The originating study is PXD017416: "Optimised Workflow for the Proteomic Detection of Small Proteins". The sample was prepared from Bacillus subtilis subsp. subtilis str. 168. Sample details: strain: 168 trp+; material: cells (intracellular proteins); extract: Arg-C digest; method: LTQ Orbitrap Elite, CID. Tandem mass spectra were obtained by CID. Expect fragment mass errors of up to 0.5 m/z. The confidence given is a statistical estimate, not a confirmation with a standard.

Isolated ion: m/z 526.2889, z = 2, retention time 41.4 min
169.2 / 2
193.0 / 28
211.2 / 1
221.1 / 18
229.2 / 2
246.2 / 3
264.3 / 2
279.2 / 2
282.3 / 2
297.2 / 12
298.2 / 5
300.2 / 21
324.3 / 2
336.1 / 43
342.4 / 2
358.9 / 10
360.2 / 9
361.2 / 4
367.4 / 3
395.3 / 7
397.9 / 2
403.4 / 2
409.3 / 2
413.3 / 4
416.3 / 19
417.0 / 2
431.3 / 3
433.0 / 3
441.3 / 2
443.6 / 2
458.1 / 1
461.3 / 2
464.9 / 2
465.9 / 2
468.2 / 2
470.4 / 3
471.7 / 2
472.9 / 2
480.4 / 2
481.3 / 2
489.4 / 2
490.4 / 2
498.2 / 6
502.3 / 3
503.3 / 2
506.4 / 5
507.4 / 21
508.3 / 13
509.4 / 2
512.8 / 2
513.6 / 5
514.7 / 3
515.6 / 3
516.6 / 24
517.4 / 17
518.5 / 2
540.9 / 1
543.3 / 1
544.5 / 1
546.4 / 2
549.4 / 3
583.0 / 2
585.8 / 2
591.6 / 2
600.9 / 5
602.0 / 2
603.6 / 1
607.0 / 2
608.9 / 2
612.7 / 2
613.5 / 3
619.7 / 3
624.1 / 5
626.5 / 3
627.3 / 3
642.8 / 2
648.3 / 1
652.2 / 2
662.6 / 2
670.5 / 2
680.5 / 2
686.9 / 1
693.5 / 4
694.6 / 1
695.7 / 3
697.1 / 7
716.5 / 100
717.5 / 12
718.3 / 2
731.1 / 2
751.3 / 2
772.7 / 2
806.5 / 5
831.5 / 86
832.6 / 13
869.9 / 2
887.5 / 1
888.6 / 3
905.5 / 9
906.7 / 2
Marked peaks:
246.2 → y2
506.4 → y4
716.5 → y6
358.9 → y6 2+
831.5 → y7
416.3 → y7 2+
221.1 → b2
336.1 → b3
546.4 → b5
806.5 → b7
905.5 → b8
229.2 → y2-NH3
342.4 → y3-NH3
193.0 → a2
717.5 → y6 isotope
832.6 → y7 isotope
906.7 → b8 isotope
Ranking:
- GYDPIFIVK (0.99)
Elemental formula: C52H78N10O13
Monoisotopic mass: 1050.5750 Da
Explained intensity: 54%
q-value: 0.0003
Neutral mass: 1050.563 Da